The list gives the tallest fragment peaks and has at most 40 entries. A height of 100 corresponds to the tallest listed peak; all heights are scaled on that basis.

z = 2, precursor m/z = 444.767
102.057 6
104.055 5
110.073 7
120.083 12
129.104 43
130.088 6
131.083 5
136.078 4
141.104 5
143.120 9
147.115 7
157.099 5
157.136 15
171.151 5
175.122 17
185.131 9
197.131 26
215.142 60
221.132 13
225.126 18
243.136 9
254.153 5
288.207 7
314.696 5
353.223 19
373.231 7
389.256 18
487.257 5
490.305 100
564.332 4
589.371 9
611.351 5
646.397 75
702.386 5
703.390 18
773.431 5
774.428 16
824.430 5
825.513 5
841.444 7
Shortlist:
* ELGVTTIR 99%
Formula: C38H69N11O13; Intensity explained: 61%; Cleavages seen: 6 of 7; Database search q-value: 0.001
Ion assignments: 102.057 (a1); 129.104 (internal-GV-CO); 157.099 (internal-GV); 175.122 (y1); 215.142 (a2); 225.126 (b2-H2O); 243.136 (b2); 288.207 (y2); 314.696 (y6-H2O++); 389.256 (y3); 490.305 (y4); 589.371 (y5); 646.397 (y6)

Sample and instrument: Sample details: material: bacterial cells; medium: meat simulation medium; time: exponential growth phase. The protein sample was treated with trypsin for digestion. MS instrument: Q Exactive HF-X | fragmentation: HCD.